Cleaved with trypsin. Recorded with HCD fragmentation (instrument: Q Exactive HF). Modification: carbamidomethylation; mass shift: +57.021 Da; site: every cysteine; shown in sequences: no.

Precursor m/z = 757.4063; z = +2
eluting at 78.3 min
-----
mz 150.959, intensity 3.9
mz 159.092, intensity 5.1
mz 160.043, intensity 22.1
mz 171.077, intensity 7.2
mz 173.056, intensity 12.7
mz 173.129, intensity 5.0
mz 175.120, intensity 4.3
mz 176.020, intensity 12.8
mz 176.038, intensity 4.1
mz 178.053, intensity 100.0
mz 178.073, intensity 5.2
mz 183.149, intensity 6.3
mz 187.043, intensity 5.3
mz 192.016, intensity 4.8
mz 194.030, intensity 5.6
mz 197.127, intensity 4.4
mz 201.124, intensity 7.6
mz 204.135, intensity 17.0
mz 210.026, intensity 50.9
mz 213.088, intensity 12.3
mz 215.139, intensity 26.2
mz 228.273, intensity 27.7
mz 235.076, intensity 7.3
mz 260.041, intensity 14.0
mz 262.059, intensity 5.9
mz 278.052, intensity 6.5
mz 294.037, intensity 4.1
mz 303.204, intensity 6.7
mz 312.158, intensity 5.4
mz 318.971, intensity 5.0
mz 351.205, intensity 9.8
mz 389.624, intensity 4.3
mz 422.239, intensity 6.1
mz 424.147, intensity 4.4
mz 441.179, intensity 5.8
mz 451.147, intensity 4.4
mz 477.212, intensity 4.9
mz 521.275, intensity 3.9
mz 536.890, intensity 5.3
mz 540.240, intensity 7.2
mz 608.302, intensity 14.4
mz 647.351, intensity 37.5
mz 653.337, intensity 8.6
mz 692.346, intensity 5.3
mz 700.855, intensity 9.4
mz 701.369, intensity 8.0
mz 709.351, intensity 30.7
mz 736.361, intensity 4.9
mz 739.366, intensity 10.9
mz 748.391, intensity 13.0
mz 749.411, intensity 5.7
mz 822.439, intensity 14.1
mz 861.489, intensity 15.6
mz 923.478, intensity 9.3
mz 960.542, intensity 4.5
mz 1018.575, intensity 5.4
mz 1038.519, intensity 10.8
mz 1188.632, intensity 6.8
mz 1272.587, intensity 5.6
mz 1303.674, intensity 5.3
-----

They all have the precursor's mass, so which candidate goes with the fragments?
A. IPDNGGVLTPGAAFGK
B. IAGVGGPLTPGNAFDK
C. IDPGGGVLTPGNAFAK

Answer: A
The b and y ion matches total 11 for A, 1 for B and 2 for C.

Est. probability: 99%
Peaks accounted for: {"183.149": "a_2", "204.135": "y_2", "351.205": "y_3", "422.239": "y_4", "540.240": "internal PDNGGV", "647.351": "y_7", "653.337": "b_7", "692.346": "y_15-NH3²⁺", "700.855": "y_15²⁺", "748.391": "y_8", "861.489": "y_9", "960.542": "y_10", "1188.632": "y_13", "1303.674": "y_14"}